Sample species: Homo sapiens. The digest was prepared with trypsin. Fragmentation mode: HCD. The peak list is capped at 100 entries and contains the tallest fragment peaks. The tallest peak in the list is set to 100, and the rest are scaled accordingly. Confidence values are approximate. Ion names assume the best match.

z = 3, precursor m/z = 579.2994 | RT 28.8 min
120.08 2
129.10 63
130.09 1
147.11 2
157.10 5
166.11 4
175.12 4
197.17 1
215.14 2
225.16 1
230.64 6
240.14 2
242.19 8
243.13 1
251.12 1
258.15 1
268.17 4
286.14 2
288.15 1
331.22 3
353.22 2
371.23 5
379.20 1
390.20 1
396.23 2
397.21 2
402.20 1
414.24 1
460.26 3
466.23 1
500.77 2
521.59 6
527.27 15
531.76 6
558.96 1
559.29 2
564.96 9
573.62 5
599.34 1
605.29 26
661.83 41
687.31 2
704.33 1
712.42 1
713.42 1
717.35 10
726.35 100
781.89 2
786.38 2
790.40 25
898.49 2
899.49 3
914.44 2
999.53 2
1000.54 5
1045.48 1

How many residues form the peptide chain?
It has 13 residues.

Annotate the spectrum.
y1 +R (175.12) | y2 +R (331.22) | y2^2 (166.11) | y3 +E (460.26) | y3^2 (230.64) | y4^2 +D (288.15) | y5 +E (704.33) | y6^2 +V (402.20) | y7^2 +Q (466.23) | y8^2 +M (531.76) | y9^2 +F (605.29) | y10^2 +I (661.83) | y11^2 +E (726.35) | y12^2 +K (790.40) | y12^3 (527.27) | b1 +[+43.0058]-L (157.10) | b3 +KE (414.24) | y5-NH3 (687.31) | y6-NH3 (786.38) | y7-NH3 (914.44) | y8-NH3 (1045.48) | y11-H2O^2 (717.35) | y12-NH3^2 (781.89) | b2-NH3 (268.17) | b3-H2O (396.23) | b3-NH3 (397.21) | a1 (129.10) | p-NH3^3 (573.62) | int. EI-CO (215.14) | int. KE-H2O (240.14) | int. EI (243.13) | int. KE (258.15) | int. KEI-H2O (353.22) | int. KEI (371.23) | int. EIF (390.20) | immonium F (120.08)

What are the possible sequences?
[+43.0058]-LKEIFMQVEDERR
How sure: very high, 99%
Alternatives: none